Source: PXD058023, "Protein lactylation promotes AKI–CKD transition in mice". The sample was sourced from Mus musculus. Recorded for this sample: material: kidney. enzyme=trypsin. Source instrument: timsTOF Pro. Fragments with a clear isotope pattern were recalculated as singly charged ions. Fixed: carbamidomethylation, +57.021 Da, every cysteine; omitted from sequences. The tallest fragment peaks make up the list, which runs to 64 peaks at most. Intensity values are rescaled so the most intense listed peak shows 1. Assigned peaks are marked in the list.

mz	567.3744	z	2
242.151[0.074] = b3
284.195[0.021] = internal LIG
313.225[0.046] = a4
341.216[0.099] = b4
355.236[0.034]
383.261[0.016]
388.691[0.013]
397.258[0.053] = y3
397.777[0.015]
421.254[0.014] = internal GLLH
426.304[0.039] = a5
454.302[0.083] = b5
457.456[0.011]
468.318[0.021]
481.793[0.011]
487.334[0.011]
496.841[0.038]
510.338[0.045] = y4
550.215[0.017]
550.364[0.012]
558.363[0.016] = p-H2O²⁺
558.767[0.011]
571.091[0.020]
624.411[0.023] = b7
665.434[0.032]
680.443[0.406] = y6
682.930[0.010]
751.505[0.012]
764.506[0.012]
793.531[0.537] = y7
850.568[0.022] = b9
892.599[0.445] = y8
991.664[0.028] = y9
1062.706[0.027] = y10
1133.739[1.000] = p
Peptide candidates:
1) AAVVLIGLLHK: secure
Monoisotopic mass: 1132.7332 Da; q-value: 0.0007; Source protein: RAP1 GTPase activating protein 2 (Rap1gap2, A0A140LI95); Location: 17-27; Taxon: Mus musculus; Precursor neutral mass: 1132.734 Da